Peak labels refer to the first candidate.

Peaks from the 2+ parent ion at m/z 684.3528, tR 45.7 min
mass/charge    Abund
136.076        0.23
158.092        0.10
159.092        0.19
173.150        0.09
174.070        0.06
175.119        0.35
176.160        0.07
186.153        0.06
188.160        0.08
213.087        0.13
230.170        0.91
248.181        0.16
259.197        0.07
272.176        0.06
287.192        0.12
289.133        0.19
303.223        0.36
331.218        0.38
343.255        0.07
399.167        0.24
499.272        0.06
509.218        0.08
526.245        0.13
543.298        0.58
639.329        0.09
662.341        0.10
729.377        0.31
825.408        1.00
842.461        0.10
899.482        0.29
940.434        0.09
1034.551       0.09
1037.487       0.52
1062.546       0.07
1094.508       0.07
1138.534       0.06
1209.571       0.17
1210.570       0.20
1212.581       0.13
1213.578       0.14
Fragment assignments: y1 +R (175.119) | y4 +GYM (526.245) | y5 +L (639.329) | y6 +W (825.408) | y7 +D (940.434) | y8 +P (1037.487) | b1 +[+229.1629]-T (331.218) | b3 +PD (543.298) | b4 +W (729.377) | b5 +L (842.461) | b6 +G (899.482) | b7 +Y (1062.546) | y1-17 (158.092) | y2-17 (289.133) | y4-17 (509.218) | a1 (303.223) | a7 (1034.551) | internal PD (213.087) | internal PDW (399.167) | Y immonium (136.076) | W immonium (159.092) | whole tag (230.170)
Match: [+229.1629]-TPDWLGYMR, probability 99%
Chemical formula: C60[13C]4H95N14[15N]O16S
Precursor error: +0.3 ppm
Share of listed intensity explained: 78%
Bond coverage: 8 of 8
Order not shown by the fragments: none

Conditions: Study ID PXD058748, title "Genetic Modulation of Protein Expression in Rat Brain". The biological material was derived from Rattus norvegicus. The digestion used trypsin. MS2 spectra: HCD, acquired on Orbitrap Fusion.